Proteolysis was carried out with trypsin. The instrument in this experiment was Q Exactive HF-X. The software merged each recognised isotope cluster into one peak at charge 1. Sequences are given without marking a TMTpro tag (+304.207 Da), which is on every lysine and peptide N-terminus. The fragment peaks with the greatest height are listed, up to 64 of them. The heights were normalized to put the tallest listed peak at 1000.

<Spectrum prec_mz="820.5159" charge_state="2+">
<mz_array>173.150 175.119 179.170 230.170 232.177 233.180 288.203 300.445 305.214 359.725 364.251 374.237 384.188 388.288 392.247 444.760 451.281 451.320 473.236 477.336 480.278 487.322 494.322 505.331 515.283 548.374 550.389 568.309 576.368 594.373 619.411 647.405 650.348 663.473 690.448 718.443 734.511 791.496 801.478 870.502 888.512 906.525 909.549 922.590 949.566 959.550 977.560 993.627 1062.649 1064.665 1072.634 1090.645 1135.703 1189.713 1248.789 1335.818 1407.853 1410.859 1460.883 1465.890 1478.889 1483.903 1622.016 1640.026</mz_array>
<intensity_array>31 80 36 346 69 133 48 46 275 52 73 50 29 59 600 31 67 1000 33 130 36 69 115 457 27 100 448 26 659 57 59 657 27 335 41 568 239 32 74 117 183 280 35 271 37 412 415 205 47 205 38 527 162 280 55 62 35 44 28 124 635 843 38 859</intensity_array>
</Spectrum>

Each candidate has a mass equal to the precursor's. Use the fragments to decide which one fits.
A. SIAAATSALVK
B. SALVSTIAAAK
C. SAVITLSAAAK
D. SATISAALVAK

The answer is SIAAATSALVK, option A.

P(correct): 99%
Labelled peaks: whole tag 305.214; a1 364.251; b1 392.247; y1 451.320; a2 477.336; b2-H2O 487.322; b2 505.331; a3 548.374; y2 550.389; b3 576.368; a4 619.411; b4 647.405; y3 663.473; a5 690.448; b5 718.443; y4 734.511; b6-H2O 801.478; b7-H2O 888.512; b7 906.525; y6 922.590; a8 949.566; b8-H2O 959.550; b8 977.560; y7 993.627; a9 1062.649; y8 1064.665; b9-H2O 1072.634; b9 1090.645; y9 1135.703; b10 1189.713; y10 1248.789; p 1640.026